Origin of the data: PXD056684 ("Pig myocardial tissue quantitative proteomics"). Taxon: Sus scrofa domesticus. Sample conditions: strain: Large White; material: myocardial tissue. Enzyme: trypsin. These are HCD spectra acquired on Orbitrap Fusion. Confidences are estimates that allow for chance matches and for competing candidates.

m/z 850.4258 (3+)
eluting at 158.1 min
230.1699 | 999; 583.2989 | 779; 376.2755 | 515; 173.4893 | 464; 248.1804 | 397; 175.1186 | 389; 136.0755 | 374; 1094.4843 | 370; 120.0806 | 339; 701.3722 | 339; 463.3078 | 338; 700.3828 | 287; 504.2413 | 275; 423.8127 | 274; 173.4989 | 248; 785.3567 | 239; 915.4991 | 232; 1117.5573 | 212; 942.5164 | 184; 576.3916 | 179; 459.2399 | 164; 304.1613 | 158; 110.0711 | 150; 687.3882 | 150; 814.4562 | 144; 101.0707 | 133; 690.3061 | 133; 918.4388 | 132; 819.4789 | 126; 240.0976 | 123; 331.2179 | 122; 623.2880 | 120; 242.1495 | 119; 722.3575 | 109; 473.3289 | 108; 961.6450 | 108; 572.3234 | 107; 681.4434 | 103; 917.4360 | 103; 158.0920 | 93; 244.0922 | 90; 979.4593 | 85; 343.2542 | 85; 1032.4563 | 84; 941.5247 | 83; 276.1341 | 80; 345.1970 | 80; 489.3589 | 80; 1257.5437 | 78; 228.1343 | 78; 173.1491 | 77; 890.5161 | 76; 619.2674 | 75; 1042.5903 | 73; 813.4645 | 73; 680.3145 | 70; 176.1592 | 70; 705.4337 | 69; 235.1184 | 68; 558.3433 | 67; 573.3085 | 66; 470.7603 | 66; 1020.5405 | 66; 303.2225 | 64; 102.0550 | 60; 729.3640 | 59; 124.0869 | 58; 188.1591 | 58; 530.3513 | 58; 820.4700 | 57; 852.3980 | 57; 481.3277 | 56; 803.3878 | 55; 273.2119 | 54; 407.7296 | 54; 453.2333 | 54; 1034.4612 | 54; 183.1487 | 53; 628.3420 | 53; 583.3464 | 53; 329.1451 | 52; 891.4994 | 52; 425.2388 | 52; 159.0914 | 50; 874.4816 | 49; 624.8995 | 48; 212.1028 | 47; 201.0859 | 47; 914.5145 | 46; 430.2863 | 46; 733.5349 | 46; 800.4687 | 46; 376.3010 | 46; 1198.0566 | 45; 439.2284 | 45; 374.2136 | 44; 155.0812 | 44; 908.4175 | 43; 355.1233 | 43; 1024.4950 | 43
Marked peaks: [(101.07, "Q immonium"), (102.06, "E immonium"), (120.08, "F immonium"), (136.08, "Y immonium"), (230.17, "tag ion"), (376.28, "y1"), (463.31, "y2"), (576.39, "y3"), (623.29, "b3"), (705.43, "y4"), (722.36, "b4"), (819.48, "y5"), (890.52, "y6"), (908.42, "b6"), (979.46, "b7")]
Ranked matches:
  [TMT6plex]-YDDVEGANYFQQANELSK[TMT6plex] (99%)
Modified residues: a TMT 6/10/11-plex tag on the N-terminus and a TMT 6/10/11-plex tag on K18
Elemental formula: C107[13C]8H171N25[15N]2O38
Theoretical neutral mass: 2548.2487 Da
Bond coverage: 10 of 17
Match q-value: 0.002
Residues the ladder does not order: Y1-D3, E5-G6, N8-Q12